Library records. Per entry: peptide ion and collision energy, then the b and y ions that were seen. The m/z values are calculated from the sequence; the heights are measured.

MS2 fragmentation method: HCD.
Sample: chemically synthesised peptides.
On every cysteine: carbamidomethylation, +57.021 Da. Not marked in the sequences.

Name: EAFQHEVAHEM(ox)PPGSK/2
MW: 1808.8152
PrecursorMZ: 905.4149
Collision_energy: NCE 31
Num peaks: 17
201.087 6 b2
388.219 11 y4
485.272 100 y5
613.273 7 b5
632.307 9 y6
667.812 10 y12²⁺
742.315 27 b6
805.375 8 y14²⁺
832.362 8 b15²⁺
840.894 10 y15²⁺
841.384 21 b7
912.421 12 b8
969.446 8 y9
1068.514 8 y10
1178.522 22 b10
1197.557 9 y11
1325.558 23 b11

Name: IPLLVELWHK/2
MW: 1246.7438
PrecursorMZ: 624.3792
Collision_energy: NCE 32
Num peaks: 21
147.113 8 y1
211.144 62 b2
284.172 19 y2
324.228 39 b3
406.227 1 y6²⁺
437.312 9 b4
462.769 5 y7²⁺
470.251 12 y3
519.311 6 y8²⁺
536.381 3 b5
551.326 1 b9²⁺
567.837 100 y9²⁺
583.335 11 y4
712.378 21 y5
778.507 1 b7
811.446 41 y6
924.530 53 y7
964.587 1 b8
1037.614 33 y8
1101.646 1 b9
1134.667 12 y9

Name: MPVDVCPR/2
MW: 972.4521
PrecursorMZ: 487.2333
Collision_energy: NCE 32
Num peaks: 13
175.119 3 y1
229.101 6 b2
272.172 6 y2
328.169 11 b3
373.187 1 y6²⁺
421.713 58 y7²⁺
432.202 11 y3
443.196 2 b4
531.271 41 y4
542.264 1 b5
646.298 100 y5
745.366 68 y6
842.419 63 y7

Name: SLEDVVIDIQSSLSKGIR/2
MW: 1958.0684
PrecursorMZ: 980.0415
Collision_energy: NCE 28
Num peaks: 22
175.119 21 y1
201.123 23 b2
345.224 31 y3
445.193 43 b4
544.261 70 b5
560.352 19 y5
643.330 70 b6
658.880 19 y12²⁺
708.414 31 y13²⁺
756.414 25 b7
757.949 28 y14²⁺
760.468 20 y7
815.462 29 y15²⁺
847.500 46 y8
871.441 38 b8
879.983 32 y16²⁺
975.558 66 y9
984.525 18 b9
1088.642 53 y10
1203.669 100 y11
1316.753 97 y12
1415.822 50 y13

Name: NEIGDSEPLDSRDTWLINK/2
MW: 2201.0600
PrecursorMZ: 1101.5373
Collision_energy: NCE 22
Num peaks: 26
244.093 14 b2
261.156 40 y2
357.177 10 b3
374.240 21 y3
487.324 14 y4
529.225 14 b5
729.391 16 y12²⁺
745.300 22 b7
774.451 25 y6
837.428 100 y14²⁺
858.379 7 b15²⁺
894.942 8 y15²⁺
914.921 24 b16²⁺
923.453 21 y16²⁺
971.463 34 b17²⁺
979.995 48 y17²⁺
1028.484 32 b18²⁺
1070.464 54 b10
1132.611 73 y9
1247.638 7 y10
1428.624 23 b13
1457.775 36 y12
1673.849 17 y14
1715.751 13 b15
1828.835 35 b16
1941.919 29 b17

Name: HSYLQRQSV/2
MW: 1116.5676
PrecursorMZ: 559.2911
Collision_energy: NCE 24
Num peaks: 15
205.118 3 y2
225.098 85 b2
333.177 3 y3
388.162 18 b3
393.206 3 b6²⁺
457.236 21 b7²⁺
489.278 11 y4
500.752 41 b8²⁺
501.246 31 b4
617.337 18 y5
629.304 8 b5
730.421 27 y6
785.405 4 b6
893.484 98 y7
980.516 100 y8

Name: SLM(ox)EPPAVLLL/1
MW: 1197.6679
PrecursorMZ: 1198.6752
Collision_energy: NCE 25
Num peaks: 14
245.186 1 y2
348.159 1 b3
477.201 4 b4
574.254 6 b5
625.428 3 y6
671.307 1 b6
722.481 100 y7
742.344 23 b7
841.412 82 b8
851.524 6 y8
954.496 59 b9
998.559 4 y9
1067.581 43 b10
1111.643 1 y10

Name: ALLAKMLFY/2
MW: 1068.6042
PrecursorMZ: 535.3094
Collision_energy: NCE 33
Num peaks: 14
182.081 100 y1
185.128 94 b2
298.213 26 b3
329.150 42 y2
369.250 10 b4
442.234 3 y3
497.345 7 b5
573.274 3 y4
628.385 32 b6
701.369 32 y5
741.469 38 b7
772.406 58 y6
885.490 58 y7
888.538 16 b8

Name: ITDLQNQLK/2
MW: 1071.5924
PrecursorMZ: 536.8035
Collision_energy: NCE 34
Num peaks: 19
147.113 18 y1
215.139 49 b2
260.197 14 y2
315.682 1 y5²⁺
330.166 34 b3
372.224 4 y6²⁺
388.255 13 y3
429.738 1 y7²⁺
443.250 4 b4
480.261 3 y8²⁺
502.298 46 y4
571.309 2 b5
630.357 34 y5
685.352 2 b6
743.441 45 y6
813.410 4 b7
858.468 100 y7
926.494 1 b8
959.516 79 y8

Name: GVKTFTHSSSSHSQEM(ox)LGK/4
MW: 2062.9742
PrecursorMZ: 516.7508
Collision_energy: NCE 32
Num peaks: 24
147.113 13 y1
157.097 9 b2
204.134 11 y2
317.218 5 y3
386.211 7 b7²⁺
429.727 4 b8²⁺
473.227 8 y8²⁺
477.549 4 y13³⁺
511.232 9 y14³⁺
516.759 100 b10²⁺
534.250 7 b15³⁺
560.255 8 y15³⁺
560.259 8 y10²⁺
560.275 8 b11²⁺
583.262 9 b16³⁺
593.296 4 y5
593.937 10 y16³⁺
628.805 6 b12²⁺
636.635 19 y17³⁺
647.291 19 y12²⁺
715.820 6 y13²⁺
721.355 5 y6
808.387 12 y7
874.389 5 b16²⁺